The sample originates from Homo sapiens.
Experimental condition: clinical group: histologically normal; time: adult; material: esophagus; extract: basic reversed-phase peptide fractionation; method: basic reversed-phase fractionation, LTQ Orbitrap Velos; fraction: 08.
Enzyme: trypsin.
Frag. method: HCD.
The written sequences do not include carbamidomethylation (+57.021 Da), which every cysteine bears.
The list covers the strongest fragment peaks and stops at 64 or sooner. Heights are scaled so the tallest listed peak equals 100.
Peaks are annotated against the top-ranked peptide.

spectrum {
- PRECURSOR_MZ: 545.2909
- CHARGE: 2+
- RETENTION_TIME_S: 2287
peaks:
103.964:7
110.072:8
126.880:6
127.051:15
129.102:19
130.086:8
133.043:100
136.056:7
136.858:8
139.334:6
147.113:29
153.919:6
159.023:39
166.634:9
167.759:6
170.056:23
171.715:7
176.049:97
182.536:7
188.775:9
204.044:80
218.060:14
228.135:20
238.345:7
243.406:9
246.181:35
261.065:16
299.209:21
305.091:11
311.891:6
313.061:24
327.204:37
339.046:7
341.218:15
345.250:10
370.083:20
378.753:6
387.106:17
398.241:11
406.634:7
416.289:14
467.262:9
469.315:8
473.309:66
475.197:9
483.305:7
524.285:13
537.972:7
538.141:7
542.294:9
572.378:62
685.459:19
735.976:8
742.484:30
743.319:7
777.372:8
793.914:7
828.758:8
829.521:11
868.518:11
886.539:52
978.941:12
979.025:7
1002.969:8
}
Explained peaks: 147.11 y1; 246.18 y2; 345.25 y3; 416.29 y4; 473.31 y5; 572.38 y6; 685.46 y7; 742.48 y8; 829.52 y9; 886.54 y10; 204.04 b1; 261.07 b2; 129.10 y1-H2O; 130.09 y1-NH3; 387.11 b4-H2O; 176.05 a1; 228.14 internal VGA; 327.20 internal GIVG; 341.22 internal IVGA; 133.04 C(cam) immonium
Proposed sequence: [+43.0058]-CGSGIVGAVVK
ID confidence: firm
Chemical formula: C45H80N14O15S
Mass error: +2.2 ppm
Cleavages seen: 10 of 10
From protein: PDZ and LIM domain protein 3 (PDLIM3, Q53GG5)
Protein positions: 297-307
Protein's organism: Homo sapiens
Order not fixed by the main ion series: none